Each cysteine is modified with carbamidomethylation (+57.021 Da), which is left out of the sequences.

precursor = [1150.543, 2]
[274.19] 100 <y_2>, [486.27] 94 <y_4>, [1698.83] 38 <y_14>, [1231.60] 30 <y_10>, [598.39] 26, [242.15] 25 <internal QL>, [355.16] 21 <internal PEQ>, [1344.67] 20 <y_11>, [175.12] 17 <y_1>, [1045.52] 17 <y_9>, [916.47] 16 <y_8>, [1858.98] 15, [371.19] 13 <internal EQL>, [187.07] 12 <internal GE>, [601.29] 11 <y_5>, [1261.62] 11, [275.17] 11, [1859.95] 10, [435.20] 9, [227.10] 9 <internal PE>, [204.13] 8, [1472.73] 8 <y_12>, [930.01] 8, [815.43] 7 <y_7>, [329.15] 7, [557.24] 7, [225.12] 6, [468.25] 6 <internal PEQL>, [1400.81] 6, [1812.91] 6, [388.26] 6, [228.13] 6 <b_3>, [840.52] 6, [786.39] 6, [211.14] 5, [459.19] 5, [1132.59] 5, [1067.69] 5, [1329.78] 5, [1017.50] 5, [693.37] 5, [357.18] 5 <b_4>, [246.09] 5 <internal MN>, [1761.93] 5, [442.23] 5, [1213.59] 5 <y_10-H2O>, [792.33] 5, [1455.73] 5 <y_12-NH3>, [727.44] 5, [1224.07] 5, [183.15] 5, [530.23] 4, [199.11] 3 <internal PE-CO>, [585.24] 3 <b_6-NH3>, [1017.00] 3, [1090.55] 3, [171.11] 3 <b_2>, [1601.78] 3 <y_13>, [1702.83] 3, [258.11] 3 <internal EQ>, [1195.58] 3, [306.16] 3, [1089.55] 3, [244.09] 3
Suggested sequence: GLGEMNPEQLWETTLDPDVR
Chance of being right: 99%
Modifications: none
Intensity explained: 67%
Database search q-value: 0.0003
Order taken from the database: G1-L2, M5-N6, T14-L15, P17-D18

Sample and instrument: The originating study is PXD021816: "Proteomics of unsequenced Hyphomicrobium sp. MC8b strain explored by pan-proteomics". Source organism: Hyphomicrobium sp. MC8b. Sample conditions: strain: MC8b; material: cells; medium: mineral minimal medium; time: exponential phase; genome: PRJEB40967. Protein digestion was performed with trypsin. Instrument of acquisition: Q Exactive HF.